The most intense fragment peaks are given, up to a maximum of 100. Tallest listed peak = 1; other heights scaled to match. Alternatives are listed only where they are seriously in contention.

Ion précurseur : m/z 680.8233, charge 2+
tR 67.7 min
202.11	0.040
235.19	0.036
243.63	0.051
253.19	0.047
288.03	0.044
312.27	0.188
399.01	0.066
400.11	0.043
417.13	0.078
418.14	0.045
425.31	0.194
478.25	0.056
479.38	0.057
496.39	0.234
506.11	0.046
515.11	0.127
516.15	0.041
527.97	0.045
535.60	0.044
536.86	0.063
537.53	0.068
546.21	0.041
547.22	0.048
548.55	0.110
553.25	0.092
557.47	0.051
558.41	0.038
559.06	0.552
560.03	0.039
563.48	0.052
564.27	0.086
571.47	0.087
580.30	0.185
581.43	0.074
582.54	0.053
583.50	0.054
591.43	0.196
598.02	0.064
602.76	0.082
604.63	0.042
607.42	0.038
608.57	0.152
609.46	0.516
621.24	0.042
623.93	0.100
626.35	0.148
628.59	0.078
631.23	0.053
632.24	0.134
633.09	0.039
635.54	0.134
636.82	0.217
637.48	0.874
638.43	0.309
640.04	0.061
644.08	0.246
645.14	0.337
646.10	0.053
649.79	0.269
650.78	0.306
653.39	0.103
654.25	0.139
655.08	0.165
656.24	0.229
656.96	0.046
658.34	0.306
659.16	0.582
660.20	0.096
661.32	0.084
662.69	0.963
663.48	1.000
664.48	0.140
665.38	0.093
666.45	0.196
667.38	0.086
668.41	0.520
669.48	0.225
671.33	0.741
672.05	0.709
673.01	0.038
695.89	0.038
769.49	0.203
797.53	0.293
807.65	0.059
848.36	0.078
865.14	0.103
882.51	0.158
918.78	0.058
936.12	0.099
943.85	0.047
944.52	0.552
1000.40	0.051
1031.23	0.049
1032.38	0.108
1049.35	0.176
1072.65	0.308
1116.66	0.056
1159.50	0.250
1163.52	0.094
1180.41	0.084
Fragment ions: {"precursor-H2O++": 671.33, "y7+": 944.52, "y8+": 1072.65, "y6+": 797.53, "y9+": 1159.50, "y4+": 496.39, "y3+": 425.31, "y2+": 312.27, "y9++": 580.30, "y10++": 623.93, "b10-NH3+": 1163.52, "b5+": 564.27, "b7-NH3+": 848.36, "b4+": 417.13, "y8++": 536.86, "y4-NH3+": 479.38, "b5-NH3+": 547.22, "b5-H2O+": 546.21, "b2+": 202.11}
Call: NSSQFDWALMR[+6.0201] (prob. 99%)
Calculated mass: 1359.6337 Da | Cleavages seen: 8 of 10 | Protein match: Leucine-rich PPR motif-containing protein, mitochondrial (Lrpprc, Q6PB66) | Organism: Mus musculus | Order taken from the database: D6-W7, M10-R11

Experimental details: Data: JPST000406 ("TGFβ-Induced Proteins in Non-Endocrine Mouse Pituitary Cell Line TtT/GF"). The specimen is from Mus musculus. The sample: strain: TtT/GF; material: cultured cells; silac mix: vehicle (light) and SB431542 TGFβ receptor I inhibitor (heavy); fraction: fraction 7. Enzyme: trypsin. Run on LTQ Orbitrap. MS2 resolution: low (0.5 m/z tolerance).